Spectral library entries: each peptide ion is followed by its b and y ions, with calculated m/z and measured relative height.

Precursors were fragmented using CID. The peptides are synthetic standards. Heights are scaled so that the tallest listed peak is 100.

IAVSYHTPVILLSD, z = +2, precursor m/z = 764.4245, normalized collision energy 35
[221.077,2] y2+
[334.161,8] y3+
[371.229,1] b4+
[386.703,2] b7++
[447.245,10] y4+
[484.764,2] b9++
[534.292,3] b5+
[541.306,21] b10++
[560.329,12] y5+
[597.848,76] b11++
[622.830,3] y11++
[654.390,100] b12++
[659.397,3] y6+
[671.351,4] b6+
[672.364,5] y12++
[697.906,72] b13++
[756.450,13] y7+
[772.399,2] b7+
[857.498,2] y8+
[869.452,3] b8+
[968.520,20] b9+
[994.557,3] y9+
[1081.604,45] b10+
[1194.688,42] b11+
[1244.652,3] y11+
[1307.772,9] b12+

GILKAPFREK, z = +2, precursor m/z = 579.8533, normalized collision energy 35
[171.113,2] b2+
[242.168,18] b5++
[284.197,10] b3+
[338.692,3] y5++
[374.211,5] y6++
[412.292,9] b4+
[432.257,4] y3+
[438.259,20] y7++
[442.279,3] b8++
[483.329,37] b5+
[494.801,40] y8++
[506.801,14] b9++
[551.343,12] y9++
[676.378,100] y5+
[727.450,1] b7+
[747.415,95] y6+
[875.510,19] y7+
[883.551,5] b8+
[988.594,3] y8+
[1012.594,9] b9+

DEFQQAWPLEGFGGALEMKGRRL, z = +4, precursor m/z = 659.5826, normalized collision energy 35
[245.077,7] b2+
[392.145,4] b3+
[444.304,1] y3+
[501.326,5] y4+
[520.204,4] b4+
[537.316,1] y9++
[565.827,2] y10++
[577.651,2] y16+++
[594.338,10] y11++
[639.677,17] y17+++
[648.262,4] b5+
[663.356,1] y18+++
[667.872,6] y12++
[696.382,34] y13++
[719.299,17] b6+
[748.728,16] y20+++
[760.904,35] y14++
[797.751,41] y21+++
[817.446,16] y15++
[865.972,100] y16++
[889.504,2] y7+
[905.379,17] b7+
[959.012,7] y17++
[994.530,2] y18++
[1058.560,4] y19++

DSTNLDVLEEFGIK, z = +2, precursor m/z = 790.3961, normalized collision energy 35
[260.197,1] y2+
[317.218,9] y3+
[418.157,4] b4+
[464.287,15] y4+
[525.279,1] y9++
[531.241,32] b5+
[593.329,27] y5+
[638.843,2] y11++
[646.268,10] b6+
[689.367,17] y12++
[722.372,55] y6+
[745.336,27] b7+
[835.456,79] y7+
[858.420,20] b8+
[934.524,35] y8+
[987.463,11] b9+
[1049.551,100] y9+
[1116.505,7] b10+
[1162.635,19] y10+
[1263.574,9] b11+
[1276.678,9] y11+
[1320.595,3] b12+
[1377.726,2] y12+
[1433.679,13] b13+

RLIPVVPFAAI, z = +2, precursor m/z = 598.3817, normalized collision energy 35
[203.139,2] y2+
[383.277,7] b3+
[461.797,3] b8++
[497.316,23] b9++
[518.297,33] y5+
[532.834,100] b10++
[579.398,6] b5+
[617.366,2] y6+
[678.466,35] b6+
[775.519,2] b7+
[813.487,7] y8+
[922.587,2] b8+
[993.624,6] b9+
[1064.661,3] b10+